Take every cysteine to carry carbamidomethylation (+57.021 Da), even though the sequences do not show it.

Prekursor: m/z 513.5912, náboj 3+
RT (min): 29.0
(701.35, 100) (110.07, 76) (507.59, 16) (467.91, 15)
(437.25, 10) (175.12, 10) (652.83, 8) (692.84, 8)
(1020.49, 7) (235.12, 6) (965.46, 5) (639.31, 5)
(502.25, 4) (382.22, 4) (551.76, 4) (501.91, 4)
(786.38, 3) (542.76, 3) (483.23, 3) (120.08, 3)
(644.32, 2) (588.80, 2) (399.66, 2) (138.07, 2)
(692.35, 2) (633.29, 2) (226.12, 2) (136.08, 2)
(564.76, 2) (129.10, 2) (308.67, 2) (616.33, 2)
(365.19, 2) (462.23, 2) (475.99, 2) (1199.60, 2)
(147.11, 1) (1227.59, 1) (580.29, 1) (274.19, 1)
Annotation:
- 110.07: Imm-H
- 120.08: Imm-F
- 136.08: Imm-Y
- 175.12: y1
- 226.12: PQ internal
- 235.12: b2
- 274.19: y2
- 308.67: b5++
- 382.22: PQR internal
- 437.25: y3
- 462.23: y7++
- 467.91: y11+++
- 502.25: b4-NH3
- 507.59: precursor-H2O+++
- 542.76: b9-H2O++
- 551.76: b9++
- 580.29: y9-NH3++
- 588.80: y9++
- 616.33: b5
- 633.29: b10++
- 639.31: y5
- 644.32: y10-NH3++
- 652.83: y10++
- 692.35: y11-H2O++
- 692.84: y11-NH3++
- 701.35: y11++
- 786.38: y6
- 1020.49: y8
Proposed peptide: HPQRPHFSDYVR
Match probability: 99%
Mods: none
Chemical formula: C69H99N23O18
Theoretical neutral mass: 1537.7538 Da
Bond coverage: 10 of 11
Measured neutral mass: 1537.752 Da

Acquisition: Organism of origin: Methylocystis hydrogenophila. Recorded for this sample: strain: SC2; material: cells. Proteolysis was carried out with trypsin. The mass spectrometer used for acquisition was Q Exactive.